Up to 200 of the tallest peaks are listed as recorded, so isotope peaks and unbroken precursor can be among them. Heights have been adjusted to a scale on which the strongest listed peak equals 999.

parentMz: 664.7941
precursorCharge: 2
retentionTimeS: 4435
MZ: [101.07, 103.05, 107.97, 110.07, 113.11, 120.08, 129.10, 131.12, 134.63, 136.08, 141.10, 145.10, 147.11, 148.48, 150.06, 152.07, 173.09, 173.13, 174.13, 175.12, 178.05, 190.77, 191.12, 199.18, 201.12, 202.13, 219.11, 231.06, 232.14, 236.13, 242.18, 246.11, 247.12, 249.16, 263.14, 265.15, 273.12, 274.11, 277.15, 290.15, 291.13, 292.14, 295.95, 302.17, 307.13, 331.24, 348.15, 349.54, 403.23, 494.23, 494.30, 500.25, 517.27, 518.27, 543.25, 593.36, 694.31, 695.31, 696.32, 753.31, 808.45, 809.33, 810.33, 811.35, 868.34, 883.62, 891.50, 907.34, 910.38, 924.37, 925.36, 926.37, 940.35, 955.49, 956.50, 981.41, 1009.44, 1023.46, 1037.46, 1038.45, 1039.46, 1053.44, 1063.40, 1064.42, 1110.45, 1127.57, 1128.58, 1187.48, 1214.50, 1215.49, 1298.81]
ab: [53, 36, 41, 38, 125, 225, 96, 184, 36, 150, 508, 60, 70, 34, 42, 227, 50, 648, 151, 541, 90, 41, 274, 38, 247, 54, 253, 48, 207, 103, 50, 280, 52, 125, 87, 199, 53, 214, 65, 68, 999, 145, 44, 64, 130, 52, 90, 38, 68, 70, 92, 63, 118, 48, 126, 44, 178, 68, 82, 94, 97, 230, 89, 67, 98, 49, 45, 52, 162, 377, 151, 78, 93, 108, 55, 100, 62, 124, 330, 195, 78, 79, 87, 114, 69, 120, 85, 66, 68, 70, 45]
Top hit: AFELDGSDFN[+0.9840]GR
Conf.: 95%
Molecular formula: C57H81N15O22
Cleavages seen: 7 of 11
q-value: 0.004
Neutral mass: 1327.574 Da
Order taken from the database: A1-F2, G6-D8, F9-N10
Fragment matches:
m/z 175.12: y1
m/z 232.14: y2
m/z 494.23: y4
m/z 753.31: y7
m/z 868.34: y8
m/z 981.41: y9
m/z 1110.45: y10
m/z 219.11: b2
m/z 348.15: b3
m/z 191.12: a2
m/z 120.08: immonium F

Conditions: The study's record names Physcomitrium patens and Arabidopsis thaliana. Proteins were digested with trypsin. MS used: Q Exactive.